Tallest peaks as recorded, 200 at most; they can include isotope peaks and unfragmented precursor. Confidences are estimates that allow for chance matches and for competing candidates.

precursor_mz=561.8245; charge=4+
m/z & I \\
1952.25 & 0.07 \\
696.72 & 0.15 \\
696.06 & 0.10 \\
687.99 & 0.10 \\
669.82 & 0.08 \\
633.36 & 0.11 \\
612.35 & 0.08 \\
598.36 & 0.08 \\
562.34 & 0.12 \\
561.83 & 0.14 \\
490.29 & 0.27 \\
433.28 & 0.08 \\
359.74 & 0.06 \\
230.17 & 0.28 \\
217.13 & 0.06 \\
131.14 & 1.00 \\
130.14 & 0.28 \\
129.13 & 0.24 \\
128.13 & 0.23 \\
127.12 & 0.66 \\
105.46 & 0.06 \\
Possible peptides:
* (tmt)-MK(tmt)FNPFVTSDRSK(tmt), probability 90%
Molecular formula: C93[13C]12H169N22[15N]3O26S
Calculated mass: 2243.2705 Da
Intensity explained: 81%
Bonds covered: 4 of 12
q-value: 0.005
Taxon: Mus musculus
Neutral mass: 2243.269 Da
Ion assignments:
127.12 → tag reporter
128.13 → tag reporter
129.13 → tag reporter
130.14 → tag reporter
131.14 → tag reporter
230.17 → tag ion
359.74 → b2++
433.28 → b3++
490.29 → b4++
561.83 → precursor++++
612.35 → b6++
633.36 → y9++

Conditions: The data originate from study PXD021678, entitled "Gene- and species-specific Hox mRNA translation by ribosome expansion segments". The sample material stems from Mus musculus. Experimental condition: strain: C3H/10T1/2; material: cell lysate; extract: 4xS1m aptamer RNA pulldown, RNase A eluate. Digest: trypsin. Mass spectrometer: LTQ Orbitrap Elite. Fragmentation method: HCD.